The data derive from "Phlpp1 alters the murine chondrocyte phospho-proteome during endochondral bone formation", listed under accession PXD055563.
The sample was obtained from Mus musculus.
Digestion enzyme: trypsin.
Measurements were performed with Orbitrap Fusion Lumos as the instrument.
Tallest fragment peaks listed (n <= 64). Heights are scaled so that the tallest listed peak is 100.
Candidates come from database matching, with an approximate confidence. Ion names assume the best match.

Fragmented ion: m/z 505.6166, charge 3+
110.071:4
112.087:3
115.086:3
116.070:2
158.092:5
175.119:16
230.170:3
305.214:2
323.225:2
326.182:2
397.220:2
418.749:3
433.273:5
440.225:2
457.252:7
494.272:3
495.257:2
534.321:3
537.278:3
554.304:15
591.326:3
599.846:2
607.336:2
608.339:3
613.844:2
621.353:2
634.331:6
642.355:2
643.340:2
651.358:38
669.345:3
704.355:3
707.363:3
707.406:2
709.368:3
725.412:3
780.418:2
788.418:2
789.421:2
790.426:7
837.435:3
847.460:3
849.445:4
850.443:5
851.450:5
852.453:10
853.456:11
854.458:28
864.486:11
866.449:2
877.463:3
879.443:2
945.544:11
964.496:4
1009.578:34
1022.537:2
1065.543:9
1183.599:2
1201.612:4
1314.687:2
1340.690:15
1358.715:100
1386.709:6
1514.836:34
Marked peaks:
* 175.119 = y1 +R
* 457.252 = y5
* 554.304 = y6 +P
* 651.358 = y7 +P
* 326.182 = y7(2+)
* 433.273 = b1 +[TMTpro]-Q
* 534.321 = b2 +T
* 621.353 = b3 +S
* 864.486 = b5 +SR
* 613.844 = b9(2+)
* 642.355 = b10(2+) +G
* 158.092 = y1-NH3
* 440.225 = y5-NH3
* 537.278 = y6-NH3
* 634.331 = y7-NH3
* 790.426 = y8-NH3
* 877.463 = y9-NH3
* 964.496 = y10-NH3
* 1065.543 = y11-NH3
* 847.460 = b5-NH3
* 1514.836 = precursor
* 112.087 = immonium R-NH3
* 305.214 = intact tag
What it could be: {"[TMTpro]-QTSSRPPPAGGR": "99%"}
Modified residues: a TMTpro tag on the N-terminus; Monoisotopic mass: 1513.8286 Da; Mass error: -0.4 ppm; Bond coverage: 9 of 11; Measured neutral mass: 1513.828 Da